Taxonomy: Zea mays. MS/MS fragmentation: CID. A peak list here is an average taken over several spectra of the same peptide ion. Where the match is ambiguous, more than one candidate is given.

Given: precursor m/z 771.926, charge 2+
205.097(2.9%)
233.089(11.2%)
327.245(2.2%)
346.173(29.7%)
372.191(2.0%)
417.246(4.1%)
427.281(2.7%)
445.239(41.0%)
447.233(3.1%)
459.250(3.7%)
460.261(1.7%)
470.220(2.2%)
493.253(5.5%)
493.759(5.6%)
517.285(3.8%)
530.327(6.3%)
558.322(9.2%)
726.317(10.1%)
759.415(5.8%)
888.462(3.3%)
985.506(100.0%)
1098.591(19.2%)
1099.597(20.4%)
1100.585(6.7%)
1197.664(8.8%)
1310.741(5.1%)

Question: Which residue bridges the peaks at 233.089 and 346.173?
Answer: Taking the difference yields 113.084, in agreement with leucine or isoleucine (L/I), residue mass 113.084.

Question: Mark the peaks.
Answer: y(4) = 517.285, y(6) +LE = 759.415, y(7) +E = 888.462, y(8) +P = 985.506, y(8)++ = 493.253, y(9) +I = 1098.591, y(10) +V = 1197.664, y(11) +L = 1310.741, b(2) +TM = 233.089, b(3) +L = 346.173, b(4) +V = 445.239, b(5) +I = 558.322, a(2) = 205.097, a(4) = 417.246, a(5) = 530.327, int(PELEQE) = 726.317, y(8)++ iso1 = 493.759, y(9) iso1 = 1099.597, y(9) iso2 = 1100.585

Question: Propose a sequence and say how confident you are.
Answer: {"TMLVIPELEQELK": "99%"}

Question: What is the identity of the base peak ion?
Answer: Assignment for m/z 985.506: y(8), i.e. the last 8 residues (PELEQELK), charge 1+.

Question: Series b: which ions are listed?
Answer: b2, b3, b4 and b5.

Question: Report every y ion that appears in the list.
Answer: y4, y6, y7, y8, y9, y10 and y11.